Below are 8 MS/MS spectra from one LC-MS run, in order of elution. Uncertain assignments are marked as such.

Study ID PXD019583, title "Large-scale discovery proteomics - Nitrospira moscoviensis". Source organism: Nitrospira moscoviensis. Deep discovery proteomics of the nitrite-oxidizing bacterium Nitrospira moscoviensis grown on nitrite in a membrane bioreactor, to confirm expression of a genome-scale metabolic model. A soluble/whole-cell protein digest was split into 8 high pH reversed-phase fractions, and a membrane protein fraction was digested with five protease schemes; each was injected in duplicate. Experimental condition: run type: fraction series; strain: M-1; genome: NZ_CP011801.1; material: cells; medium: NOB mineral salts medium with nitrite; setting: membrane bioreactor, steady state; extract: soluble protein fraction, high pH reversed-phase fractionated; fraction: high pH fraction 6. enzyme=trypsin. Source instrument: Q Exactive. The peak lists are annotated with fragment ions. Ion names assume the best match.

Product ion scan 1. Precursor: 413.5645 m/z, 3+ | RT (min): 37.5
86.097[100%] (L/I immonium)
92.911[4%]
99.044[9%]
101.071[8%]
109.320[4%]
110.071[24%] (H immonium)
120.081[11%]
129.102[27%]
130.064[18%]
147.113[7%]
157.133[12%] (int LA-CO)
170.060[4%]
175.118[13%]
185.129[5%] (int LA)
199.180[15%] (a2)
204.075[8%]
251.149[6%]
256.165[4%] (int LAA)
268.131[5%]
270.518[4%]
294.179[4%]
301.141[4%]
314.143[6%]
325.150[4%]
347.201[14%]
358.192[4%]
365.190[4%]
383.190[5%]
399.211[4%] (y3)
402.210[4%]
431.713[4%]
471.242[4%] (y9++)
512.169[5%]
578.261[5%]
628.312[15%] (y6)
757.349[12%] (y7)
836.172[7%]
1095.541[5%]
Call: ILAAIESAAHRS 0.90
Formula: C53H91N17O17 | Calculated monoisotopic mass: 1237.6779 Da | Error: -5.0 ppm | Species: Nitrospira moscoviensis

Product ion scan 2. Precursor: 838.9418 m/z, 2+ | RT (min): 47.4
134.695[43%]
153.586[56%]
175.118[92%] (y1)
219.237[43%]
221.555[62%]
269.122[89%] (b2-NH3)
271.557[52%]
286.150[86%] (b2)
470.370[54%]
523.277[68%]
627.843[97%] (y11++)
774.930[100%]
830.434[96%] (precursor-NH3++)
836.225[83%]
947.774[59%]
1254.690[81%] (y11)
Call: ERHPPSPVVELFNR 0.60

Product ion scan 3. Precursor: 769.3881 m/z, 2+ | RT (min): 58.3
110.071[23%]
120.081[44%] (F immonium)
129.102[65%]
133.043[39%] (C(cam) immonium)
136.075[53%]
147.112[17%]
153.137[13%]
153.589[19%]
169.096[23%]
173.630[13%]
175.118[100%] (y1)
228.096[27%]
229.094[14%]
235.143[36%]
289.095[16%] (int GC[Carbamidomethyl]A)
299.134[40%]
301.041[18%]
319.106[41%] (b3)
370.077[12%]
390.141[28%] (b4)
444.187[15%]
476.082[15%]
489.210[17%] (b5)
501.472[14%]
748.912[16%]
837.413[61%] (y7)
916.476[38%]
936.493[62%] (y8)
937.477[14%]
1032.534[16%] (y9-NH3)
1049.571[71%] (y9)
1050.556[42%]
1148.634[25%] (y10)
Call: TGC[Carbamidomethyl]AVLVNTSFNVR 0.90
Formula: C65H108N20O21S | Calculated monoisotopic mass: 1536.7719 Da | Error: -6.6 ppm

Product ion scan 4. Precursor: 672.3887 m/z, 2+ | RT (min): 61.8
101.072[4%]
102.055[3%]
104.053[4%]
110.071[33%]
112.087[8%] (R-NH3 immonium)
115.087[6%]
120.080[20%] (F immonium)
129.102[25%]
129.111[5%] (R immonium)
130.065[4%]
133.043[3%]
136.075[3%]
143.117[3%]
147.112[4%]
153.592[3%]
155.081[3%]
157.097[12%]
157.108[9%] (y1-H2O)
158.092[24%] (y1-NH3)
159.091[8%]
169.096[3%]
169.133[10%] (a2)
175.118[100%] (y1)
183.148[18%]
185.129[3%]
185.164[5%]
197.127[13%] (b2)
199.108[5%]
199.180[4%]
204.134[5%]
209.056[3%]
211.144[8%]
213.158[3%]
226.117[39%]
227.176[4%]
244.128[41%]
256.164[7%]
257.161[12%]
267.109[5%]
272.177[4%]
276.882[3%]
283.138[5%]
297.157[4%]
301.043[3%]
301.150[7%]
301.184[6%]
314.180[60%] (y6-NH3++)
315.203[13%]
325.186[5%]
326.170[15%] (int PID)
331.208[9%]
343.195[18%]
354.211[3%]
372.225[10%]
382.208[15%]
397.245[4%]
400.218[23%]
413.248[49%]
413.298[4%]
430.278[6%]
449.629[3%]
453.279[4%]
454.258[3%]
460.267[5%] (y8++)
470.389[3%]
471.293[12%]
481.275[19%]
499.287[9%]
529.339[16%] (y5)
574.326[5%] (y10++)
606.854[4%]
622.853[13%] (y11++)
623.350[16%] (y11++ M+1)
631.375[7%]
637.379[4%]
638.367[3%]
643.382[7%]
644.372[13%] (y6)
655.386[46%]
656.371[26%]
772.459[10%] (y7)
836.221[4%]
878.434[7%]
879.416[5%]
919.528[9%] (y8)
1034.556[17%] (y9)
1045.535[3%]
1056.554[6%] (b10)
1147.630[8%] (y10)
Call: VPIDFKDAGLLR 0.90
Formula: C62H102N16O17 | Calculated monoisotopic mass: 1342.7609 Da | Error: +1.5 ppm | Species: Nitrospira moscoviensis

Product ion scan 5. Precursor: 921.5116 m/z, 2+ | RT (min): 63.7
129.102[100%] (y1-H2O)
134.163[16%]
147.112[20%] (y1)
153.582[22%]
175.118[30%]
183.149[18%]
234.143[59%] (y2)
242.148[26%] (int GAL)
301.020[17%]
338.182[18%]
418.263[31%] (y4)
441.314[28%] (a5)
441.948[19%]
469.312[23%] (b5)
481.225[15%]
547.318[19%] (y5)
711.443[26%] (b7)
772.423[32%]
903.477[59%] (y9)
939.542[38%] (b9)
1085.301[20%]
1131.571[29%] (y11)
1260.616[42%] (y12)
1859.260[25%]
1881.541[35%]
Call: KVGALLELDGPTTEALSK 0.90
Formula: C81H140N20O28 | Calculated monoisotopic mass: 1841.0146 Da | Error: -3.2 ppm | Species: Nitrospira moscoviensis

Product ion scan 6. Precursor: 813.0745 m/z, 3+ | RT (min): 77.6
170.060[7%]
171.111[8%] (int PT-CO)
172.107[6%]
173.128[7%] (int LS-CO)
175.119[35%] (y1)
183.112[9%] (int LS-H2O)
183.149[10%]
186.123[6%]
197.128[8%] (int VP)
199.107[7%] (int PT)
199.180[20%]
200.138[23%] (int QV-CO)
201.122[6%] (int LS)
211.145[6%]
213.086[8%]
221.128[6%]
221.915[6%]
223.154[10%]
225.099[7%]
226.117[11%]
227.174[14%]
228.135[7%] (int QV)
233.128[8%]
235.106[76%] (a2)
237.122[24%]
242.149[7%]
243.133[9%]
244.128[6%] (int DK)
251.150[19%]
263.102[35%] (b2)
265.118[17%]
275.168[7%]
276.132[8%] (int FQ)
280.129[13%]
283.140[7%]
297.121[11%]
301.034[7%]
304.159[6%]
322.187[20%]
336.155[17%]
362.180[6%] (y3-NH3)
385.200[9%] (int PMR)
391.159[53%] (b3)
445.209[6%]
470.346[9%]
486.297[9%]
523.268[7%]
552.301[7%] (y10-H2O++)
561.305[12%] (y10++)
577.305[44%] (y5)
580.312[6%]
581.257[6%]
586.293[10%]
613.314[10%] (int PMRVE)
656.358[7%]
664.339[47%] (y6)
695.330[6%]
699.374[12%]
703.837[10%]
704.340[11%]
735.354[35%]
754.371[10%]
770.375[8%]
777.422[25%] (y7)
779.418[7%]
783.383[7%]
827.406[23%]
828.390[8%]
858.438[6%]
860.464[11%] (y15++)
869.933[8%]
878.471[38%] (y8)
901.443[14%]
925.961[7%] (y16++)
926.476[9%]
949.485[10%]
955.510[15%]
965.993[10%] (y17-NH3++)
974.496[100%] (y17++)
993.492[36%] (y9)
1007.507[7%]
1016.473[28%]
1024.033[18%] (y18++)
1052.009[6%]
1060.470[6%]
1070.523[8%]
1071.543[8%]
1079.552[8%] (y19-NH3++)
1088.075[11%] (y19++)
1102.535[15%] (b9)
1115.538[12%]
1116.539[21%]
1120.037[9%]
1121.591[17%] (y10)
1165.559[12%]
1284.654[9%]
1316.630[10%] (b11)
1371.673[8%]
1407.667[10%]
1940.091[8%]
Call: DFQVPMRVEVDKDTLSPTFGR 0.99
Formula: C107H169N29O34S | Calculated monoisotopic mass: 2436.2107 Da | Error: -3.7 ppm | Species: Nitrospira moscoviensis
Probably co-isolated: TYALHLIDTPGHVDFTYEVSR (3+), giving b2 265.118; b3 336.155; b5 586.293; y6 754.371; y7 901.443; y9 1115.538

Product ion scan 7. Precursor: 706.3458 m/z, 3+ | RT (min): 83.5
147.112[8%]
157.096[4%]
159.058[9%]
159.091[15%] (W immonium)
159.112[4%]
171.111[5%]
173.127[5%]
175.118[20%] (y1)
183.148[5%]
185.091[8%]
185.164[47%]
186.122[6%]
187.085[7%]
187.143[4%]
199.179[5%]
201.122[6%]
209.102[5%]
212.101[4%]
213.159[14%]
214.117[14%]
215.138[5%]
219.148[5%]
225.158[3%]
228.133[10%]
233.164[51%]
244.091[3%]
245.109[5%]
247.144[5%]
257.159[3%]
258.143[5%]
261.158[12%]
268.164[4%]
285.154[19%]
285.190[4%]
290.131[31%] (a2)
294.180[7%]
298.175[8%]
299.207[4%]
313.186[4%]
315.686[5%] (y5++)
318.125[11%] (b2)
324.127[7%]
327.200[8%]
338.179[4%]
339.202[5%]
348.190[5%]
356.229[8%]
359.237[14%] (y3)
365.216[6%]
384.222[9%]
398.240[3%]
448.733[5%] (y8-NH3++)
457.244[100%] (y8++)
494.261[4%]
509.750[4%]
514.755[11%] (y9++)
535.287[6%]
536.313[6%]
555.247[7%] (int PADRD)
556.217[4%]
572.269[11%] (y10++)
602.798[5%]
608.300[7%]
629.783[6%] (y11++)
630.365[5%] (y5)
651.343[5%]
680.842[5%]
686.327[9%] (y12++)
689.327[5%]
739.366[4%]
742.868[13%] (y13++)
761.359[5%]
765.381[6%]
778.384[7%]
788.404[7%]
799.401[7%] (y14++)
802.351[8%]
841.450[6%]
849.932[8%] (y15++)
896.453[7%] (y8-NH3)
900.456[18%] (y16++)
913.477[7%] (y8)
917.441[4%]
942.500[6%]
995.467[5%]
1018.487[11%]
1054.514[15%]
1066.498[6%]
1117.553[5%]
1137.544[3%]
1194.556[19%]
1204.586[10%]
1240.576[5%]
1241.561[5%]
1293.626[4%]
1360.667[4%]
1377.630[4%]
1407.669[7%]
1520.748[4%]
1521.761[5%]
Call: MWTTLLLDDDPADRDAIR 0.99
Formula: C91H145N25O31S | Calculated monoisotopic mass: 2116.0259 Da | Error: -4.9 ppm | Species: Nitrospira moscoviensis
Probably co-isolated: IVGGVAVINVGAATETEMKEK (3+), giving y1 147.112; b2 213.159; b4 327.200; y4 535.287; y6 765.381; y8 995.467; y9 1066.498; y10 1137.544; y11 1194.556; y12 1293.626; y13 1407.669; y14 1520.748

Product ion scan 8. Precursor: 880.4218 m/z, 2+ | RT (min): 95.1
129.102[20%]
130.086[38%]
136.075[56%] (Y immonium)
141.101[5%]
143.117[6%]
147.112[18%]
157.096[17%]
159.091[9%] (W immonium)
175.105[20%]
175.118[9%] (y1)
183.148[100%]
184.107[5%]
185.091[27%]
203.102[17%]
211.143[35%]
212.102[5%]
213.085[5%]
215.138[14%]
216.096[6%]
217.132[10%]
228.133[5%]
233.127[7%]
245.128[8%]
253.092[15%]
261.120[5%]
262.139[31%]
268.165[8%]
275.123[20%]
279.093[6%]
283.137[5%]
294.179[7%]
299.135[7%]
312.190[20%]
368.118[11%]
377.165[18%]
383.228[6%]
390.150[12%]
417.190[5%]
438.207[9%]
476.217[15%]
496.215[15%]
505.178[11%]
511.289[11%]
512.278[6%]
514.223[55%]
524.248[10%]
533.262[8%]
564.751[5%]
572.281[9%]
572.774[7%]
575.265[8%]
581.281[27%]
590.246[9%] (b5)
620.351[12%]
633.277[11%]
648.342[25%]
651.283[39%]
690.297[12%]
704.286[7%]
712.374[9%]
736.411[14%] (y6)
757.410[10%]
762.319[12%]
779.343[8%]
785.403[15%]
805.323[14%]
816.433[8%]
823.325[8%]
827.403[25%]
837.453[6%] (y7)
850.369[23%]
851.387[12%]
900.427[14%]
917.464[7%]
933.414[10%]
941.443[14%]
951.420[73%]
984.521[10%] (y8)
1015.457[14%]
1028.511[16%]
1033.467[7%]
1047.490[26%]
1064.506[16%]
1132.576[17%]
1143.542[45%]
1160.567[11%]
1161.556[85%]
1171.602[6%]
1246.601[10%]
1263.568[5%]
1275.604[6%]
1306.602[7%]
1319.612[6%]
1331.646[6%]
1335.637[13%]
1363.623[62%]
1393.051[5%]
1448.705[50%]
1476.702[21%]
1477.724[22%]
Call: [Gln->pyro-Glu]-QVYDTWFTPVHLDR 0.90
Formula: C83H114N20O23 | Calculated monoisotopic mass: 1758.8366 Da | Error: -4.3 ppm | Species: Nitrospira moscoviensis